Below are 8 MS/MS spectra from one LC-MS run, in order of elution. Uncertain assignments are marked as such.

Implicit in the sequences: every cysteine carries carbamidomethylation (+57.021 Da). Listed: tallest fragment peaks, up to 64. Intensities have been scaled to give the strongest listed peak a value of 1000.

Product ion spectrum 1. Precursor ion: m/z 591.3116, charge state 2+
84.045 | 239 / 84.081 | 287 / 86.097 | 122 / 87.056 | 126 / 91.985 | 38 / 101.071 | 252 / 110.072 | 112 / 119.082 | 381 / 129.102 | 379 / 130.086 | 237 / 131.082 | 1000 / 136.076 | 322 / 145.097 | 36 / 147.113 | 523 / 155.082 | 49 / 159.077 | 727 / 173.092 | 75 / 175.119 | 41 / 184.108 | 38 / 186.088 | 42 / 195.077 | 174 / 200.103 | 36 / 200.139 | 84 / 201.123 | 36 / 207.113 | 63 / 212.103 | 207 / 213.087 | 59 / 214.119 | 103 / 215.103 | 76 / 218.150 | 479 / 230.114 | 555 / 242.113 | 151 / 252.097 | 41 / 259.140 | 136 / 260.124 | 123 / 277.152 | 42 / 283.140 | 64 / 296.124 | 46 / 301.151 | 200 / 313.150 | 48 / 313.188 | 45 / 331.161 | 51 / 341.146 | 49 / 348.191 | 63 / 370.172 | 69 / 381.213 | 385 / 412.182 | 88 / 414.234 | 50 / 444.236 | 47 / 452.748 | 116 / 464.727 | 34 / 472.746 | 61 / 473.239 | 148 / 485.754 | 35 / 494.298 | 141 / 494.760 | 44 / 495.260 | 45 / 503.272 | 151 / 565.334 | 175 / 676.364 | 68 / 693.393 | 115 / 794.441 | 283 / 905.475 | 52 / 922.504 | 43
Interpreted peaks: 147.113 -> y1, 218.150 -> y2, 381.213 -> y3, 494.298 -> y4, 565.334 -> y5, 693.393 -> y6, 794.441 -> y7, 922.504 -> y8, 159.077 -> b2, 260.124 -> b3, 129.102 -> y1-18, 130.086 -> y1-17, 200.139 -> y2-18, 201.123 -> y2-17, 676.364 -> y6-17, 905.475 -> y8-17, 452.748 -> y8-18^2, 503.272 -> y9-18^2, 242.113 -> b3-18, 370.172 -> b4-18, 131.082 -> a2, 145.097 -> int. AT-28, 155.082 -> int. AT-18, 173.092 -> int. AT, 200.103 -> int. QA, 212.103 -> int. TQ-18, 230.114 -> int. TQ, 277.152 -> int. LY, 283.140 -> int. ATQ-18, 301.151 -> int. ATQ, 313.150 -> int. TQT-18, 313.188 -> int. QAL, 331.161 -> int. TQT, 348.191 -> int. ALY, 414.234 -> int. TQAL, 84.045 -> imm. Q-17, 84.081 -> imm. K-17, 86.097 -> imm. L/I, 101.071 -> imm. Q, 136.076 -> imm. Y
Proposed sequence: SATQTQALYAK
Estimated probability: 0.99
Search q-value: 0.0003
Protein match: Glycine dehydrogenase (decarboxylating) (gcvP, A0AAW4AYF6)
Measured neutral mass: 1180.609 Da
Order not shown by the fragments: S1-A2

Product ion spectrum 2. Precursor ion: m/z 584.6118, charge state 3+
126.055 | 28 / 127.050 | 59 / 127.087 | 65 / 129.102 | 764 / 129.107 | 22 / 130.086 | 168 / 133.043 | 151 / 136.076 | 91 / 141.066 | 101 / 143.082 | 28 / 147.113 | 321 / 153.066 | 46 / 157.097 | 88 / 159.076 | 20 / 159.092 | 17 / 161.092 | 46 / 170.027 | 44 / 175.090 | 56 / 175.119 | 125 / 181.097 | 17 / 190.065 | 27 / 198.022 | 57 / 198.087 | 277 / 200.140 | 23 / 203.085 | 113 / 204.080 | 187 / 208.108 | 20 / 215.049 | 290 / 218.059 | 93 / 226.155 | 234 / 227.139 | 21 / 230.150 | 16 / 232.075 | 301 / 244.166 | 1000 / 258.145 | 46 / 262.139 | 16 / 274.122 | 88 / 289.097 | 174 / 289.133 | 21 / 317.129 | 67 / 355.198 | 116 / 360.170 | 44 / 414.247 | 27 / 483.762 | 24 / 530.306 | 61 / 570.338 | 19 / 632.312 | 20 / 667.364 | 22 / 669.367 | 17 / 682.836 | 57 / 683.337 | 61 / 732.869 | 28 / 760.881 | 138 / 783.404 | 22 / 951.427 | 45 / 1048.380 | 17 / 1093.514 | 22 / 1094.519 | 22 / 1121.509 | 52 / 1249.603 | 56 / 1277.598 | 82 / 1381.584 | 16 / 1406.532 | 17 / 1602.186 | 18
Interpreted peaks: 147.113 -> y1, 244.166 -> y2, 951.427 -> y8, 632.312 -> y11^2, 682.836 -> y12^2, 760.881 -> y14^2, 232.075 -> b2, 289.097 -> b3, 129.102 -> y1-18, 130.086 -> y1-17, 226.155 -> y2-18, 227.139 -> y2-17, 355.198 -> y3-18, 204.080 -> a2, 141.066 -> int. TG-18, 157.097 -> int. GV, 159.076 -> int. TG, 190.065 -> int. CG-28, 218.059 -> int. CG, 258.145 -> int. GVT, 317.129 -> int. CGV, 414.247 -> int. TGVR, 133.043 -> imm. C(cam), 136.076 -> imm. Y, 683.337 -> y12^2 13C
Proposed sequence: ACGVTGVRPGTYCEPK
Estimated probability: 0.90
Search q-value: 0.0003
Protein match: Aconitate hydratase B (acnB, A0AAW4BFE4)
Measured neutral mass: 1750.814 Da
Order not shown by the fragments: A1-C2, G6-R8, P9-E14

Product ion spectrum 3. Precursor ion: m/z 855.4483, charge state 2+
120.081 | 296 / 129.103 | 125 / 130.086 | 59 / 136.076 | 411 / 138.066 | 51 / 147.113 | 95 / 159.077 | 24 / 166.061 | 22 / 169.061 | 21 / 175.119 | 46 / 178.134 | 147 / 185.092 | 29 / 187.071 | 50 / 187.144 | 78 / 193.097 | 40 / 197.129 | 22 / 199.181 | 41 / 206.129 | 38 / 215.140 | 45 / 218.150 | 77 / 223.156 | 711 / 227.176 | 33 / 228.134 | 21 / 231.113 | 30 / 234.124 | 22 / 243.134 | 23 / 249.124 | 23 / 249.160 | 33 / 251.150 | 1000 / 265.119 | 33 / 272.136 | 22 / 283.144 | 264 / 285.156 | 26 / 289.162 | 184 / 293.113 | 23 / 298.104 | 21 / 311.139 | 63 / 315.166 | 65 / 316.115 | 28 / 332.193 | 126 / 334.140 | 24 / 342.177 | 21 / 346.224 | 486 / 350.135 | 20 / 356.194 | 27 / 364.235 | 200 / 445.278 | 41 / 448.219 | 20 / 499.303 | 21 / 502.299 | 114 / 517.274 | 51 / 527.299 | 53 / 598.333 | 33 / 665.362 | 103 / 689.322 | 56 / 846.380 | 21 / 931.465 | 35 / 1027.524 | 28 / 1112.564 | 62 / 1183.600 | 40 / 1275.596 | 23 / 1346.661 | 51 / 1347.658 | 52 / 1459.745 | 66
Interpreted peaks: 147.113 -> y1, 218.150 -> y2, 332.193 -> y3, 445.278 -> y4, 502.299 -> y5, 665.362 -> y6, 1112.564 -> y11, 1183.600 -> y12, 1346.661 -> y13, 1459.745 -> y14, 251.150 -> b2, 364.235 -> b3, 527.299 -> b4, 598.333 -> b5, 129.103 -> y1-18, 130.086 -> y1-17, 315.166 -> y3-17, 346.224 -> b3-18, 1027.524 -> b10-18, 223.156 -> a2, 499.303 -> a4, 159.077 -> int. AS, 199.181 -> int. LI-28, 227.176 -> int. LI, 228.134 -> int. LN, 285.156 -> int. GLN, 356.194 -> int. GLNA, 448.219 -> int. YGLN, 136.076 -> imm. Y, 1347.658 -> y13 13C
Proposed sequence: HLIYASSSSVYGLNAK
Estimated probability: 0.99
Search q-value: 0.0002
Measured neutral mass: 1708.882 Da
Order not shown by the fragments: H1-L2, S6-V10

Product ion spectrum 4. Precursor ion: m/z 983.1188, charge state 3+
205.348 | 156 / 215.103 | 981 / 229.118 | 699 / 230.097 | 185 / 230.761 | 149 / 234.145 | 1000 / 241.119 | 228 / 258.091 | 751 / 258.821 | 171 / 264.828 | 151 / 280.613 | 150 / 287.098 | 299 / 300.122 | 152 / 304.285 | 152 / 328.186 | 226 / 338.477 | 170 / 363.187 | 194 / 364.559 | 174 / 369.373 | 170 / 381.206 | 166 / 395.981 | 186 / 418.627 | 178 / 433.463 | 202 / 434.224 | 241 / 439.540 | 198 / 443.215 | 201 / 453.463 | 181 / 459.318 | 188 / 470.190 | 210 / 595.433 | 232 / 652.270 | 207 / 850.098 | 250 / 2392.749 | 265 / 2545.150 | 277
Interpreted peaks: 234.145 -> y2, 363.187 -> y3, 434.224 -> y4, 215.103 -> b2, 328.186 -> b3, 443.215 -> b4, 287.098 -> int. DGN
Proposed sequence: VDLDGNPCGELEEEHVEHAQAALAESK
Estimated probability: 0.60
Measured neutral mass: 2946.335 Da

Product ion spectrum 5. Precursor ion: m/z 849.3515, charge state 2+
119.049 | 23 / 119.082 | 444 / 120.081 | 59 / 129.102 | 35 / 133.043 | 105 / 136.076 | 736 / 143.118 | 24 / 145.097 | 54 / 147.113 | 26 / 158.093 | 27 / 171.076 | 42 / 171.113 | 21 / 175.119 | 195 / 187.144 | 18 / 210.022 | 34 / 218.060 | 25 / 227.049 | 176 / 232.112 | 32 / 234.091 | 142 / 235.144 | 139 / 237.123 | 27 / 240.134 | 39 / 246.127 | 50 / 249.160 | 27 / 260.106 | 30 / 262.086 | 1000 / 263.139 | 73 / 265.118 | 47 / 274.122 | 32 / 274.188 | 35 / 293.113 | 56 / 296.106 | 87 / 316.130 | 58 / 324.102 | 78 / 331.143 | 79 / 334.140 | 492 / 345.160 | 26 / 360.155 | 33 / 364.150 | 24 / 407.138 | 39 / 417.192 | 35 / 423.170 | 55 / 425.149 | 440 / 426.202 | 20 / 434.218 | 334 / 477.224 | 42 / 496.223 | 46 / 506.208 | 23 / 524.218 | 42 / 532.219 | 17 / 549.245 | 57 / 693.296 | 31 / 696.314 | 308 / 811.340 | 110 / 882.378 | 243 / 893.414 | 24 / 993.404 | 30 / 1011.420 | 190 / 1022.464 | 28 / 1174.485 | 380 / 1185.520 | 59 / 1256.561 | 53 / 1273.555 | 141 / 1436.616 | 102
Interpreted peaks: 175.119 -> y1, 274.188 -> y2, 434.218 -> y3, 549.245 -> y4, 696.314 -> y5, 811.340 -> y6, 882.378 -> y7, 1011.420 -> y8, 1174.485 -> y9, 1273.555 -> y10, 1436.616 -> y11, 262.086 -> b2, 425.149 -> b3, 524.218 -> b4, 158.093 -> y1-17, 417.192 -> y3-17, 532.219 -> y4-17, 993.404 -> y8-18, 407.138 -> b3-18, 234.091 -> a2, 496.223 -> a4, 232.112 -> int. CV-28, 235.144 -> int. YV-28, 260.106 -> int. CV, 263.139 -> int. YV, 265.118 -> int. YE-28, 293.113 -> int. YE, 296.106 -> int. CY-28, 324.102 -> int. CY, 334.140 -> int. ADF, 364.150 -> int. YEA, 423.170 -> int. CYV, 426.202 -> int. YVY, 120.081 -> imm. F, 133.043 -> imm. C(cam), 136.076 -> imm. Y
Proposed sequence: TCYVYEADFDCVR
Estimated probability: 0.99
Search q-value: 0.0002
Measured neutral mass: 1696.688 Da
Order not shown by the fragments: T1-C2

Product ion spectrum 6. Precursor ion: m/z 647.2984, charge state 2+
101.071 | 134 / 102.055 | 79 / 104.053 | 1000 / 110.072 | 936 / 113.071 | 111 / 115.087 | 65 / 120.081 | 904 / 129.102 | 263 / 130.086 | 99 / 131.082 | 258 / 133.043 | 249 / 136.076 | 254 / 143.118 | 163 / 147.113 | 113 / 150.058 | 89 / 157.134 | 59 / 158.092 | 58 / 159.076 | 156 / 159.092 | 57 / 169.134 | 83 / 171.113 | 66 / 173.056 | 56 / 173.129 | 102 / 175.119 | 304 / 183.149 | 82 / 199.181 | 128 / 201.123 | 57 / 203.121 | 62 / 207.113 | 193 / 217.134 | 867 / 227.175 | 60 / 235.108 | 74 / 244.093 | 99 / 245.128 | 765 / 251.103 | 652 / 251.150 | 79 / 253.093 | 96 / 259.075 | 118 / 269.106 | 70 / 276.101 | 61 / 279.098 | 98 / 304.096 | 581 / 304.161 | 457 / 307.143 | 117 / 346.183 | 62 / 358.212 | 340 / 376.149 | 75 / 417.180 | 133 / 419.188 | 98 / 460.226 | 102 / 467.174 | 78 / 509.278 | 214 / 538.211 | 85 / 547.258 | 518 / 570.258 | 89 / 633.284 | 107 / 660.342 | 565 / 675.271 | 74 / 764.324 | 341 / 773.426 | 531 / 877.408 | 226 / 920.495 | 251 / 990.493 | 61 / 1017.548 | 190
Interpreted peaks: 175.119 -> y1, 304.161 -> y2, 419.188 -> y3, 633.284 -> y5, 764.324 -> y6, 877.408 -> y7, 990.493 -> y8, 173.056 -> b2, 304.096 -> b3, 417.180 -> b4, 158.092 -> y1-17, 276.101 -> a3, 102.055 -> imm. E, 104.053 -> imm. M
Proposed sequence: DGMLIMVDDER
Estimated probability: 0.99
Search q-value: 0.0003
Protein match: Sulfate adenylyltransferase subunit 2 (cysD, A0AAW4ARF6)
Measured neutral mass: 1292.582 Da
Order not shown by the fragments: D1-G2, V7-D8

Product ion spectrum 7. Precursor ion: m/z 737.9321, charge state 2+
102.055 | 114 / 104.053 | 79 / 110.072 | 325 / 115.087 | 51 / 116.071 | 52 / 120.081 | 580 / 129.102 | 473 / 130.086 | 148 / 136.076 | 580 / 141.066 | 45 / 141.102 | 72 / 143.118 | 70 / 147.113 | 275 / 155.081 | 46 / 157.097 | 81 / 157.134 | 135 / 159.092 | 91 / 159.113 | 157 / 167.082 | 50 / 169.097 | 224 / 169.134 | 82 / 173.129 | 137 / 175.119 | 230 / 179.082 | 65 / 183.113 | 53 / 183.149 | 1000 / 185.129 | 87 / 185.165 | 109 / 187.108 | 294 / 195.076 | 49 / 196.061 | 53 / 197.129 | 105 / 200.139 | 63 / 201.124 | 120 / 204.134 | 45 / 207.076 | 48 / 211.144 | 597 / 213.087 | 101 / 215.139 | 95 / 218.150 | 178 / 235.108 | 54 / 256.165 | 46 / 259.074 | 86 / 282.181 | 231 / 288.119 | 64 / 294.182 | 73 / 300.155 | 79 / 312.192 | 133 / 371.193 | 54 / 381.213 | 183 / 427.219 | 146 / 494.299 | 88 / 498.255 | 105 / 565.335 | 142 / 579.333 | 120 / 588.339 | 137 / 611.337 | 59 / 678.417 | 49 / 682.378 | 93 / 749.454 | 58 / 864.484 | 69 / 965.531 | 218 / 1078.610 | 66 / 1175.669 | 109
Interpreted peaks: 147.113 -> y1, 218.150 -> y2, 381.213 -> y3, 494.299 -> y4, 565.335 -> y5, 678.417 -> y6, 749.454 -> y7, 864.484 -> y8, 965.531 -> y9, 1078.610 -> y10, 1175.669 -> y11, 588.339 -> y11^2, 187.108 -> b2, 129.102 -> y1-18, 130.086 -> y1-17, 200.139 -> y2-18, 201.124 -> y2-17, 579.333 -> y11-18^2, 169.097 -> b2-18, 282.181 -> b3-18, 159.113 -> a2, 256.165 -> int. AIA, 288.119 -> int. TDA, 294.182 -> int. PLT-18, 300.155 -> int. DAI, 312.192 -> int. PLT, 371.193 -> int. DAIA, 427.219 -> int. PLTD, 498.255 -> int. PLTDA, 611.337 -> int. PLTDAI, 136.076 -> imm. Y
Proposed sequence: VSLPLTDAIALYAK
Estimated probability: 0.99
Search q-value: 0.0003
Measured neutral mass: 1473.850 Da
Order not shown by the fragments: V1-S2

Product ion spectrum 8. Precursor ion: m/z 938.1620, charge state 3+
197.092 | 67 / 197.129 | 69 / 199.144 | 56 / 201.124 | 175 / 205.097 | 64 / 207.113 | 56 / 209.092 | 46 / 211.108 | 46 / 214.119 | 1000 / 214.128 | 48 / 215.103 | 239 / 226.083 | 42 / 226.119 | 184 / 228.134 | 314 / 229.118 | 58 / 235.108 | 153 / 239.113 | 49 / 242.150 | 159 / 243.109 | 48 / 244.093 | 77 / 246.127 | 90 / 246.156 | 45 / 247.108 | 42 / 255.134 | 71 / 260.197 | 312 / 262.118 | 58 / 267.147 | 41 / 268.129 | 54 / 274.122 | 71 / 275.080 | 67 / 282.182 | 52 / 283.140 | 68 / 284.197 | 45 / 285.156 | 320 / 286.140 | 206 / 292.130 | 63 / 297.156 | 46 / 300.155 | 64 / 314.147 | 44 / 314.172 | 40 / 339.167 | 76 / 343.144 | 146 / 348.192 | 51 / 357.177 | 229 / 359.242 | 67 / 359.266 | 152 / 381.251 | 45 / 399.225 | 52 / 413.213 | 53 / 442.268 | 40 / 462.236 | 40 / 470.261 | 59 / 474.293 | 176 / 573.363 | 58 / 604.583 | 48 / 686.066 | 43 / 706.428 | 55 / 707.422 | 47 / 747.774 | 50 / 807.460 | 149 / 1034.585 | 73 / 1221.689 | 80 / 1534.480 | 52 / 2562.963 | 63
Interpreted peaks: 260.197 -> y2, 359.266 -> y3, 474.293 -> y4, 573.363 -> y5, 807.460 -> y7, 1034.585 -> y9, 214.119 -> b2, 285.156 -> b3, 197.092 -> b2-17, 267.147 -> b3-18, 268.129 -> b3-17, 286.140 -> int. AVD, 314.147 -> int. ANQ, 314.172 -> int. VDV, 413.213 -> int. VANQ, 462.236 -> int. VQYA
Proposed sequence: NVANQVIHTDLNCLSVVQYAVDVLK
Estimated probability: 0.90
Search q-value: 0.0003
Measured neutral mass: 2811.464 Da
Order not shown by the fragments: N1-V2, N4-V16, V17-Q18, Y19-A20, L24-K25

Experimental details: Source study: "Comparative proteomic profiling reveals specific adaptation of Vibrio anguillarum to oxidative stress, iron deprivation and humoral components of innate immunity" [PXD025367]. organism=Vibrio anguillarum. The study examines how the fish pathogen Vibrio anguillarum adapts its proteome to conditions mimicking vibriosis: growth phase, oxidative stress, iron limitation and exposure to salmon serum (complement). Cell pellets and secretomes were profiled by label-free proteomics. Digested with trypsin. Acquisition details: instrument Q Exactive, fragmentation HCD.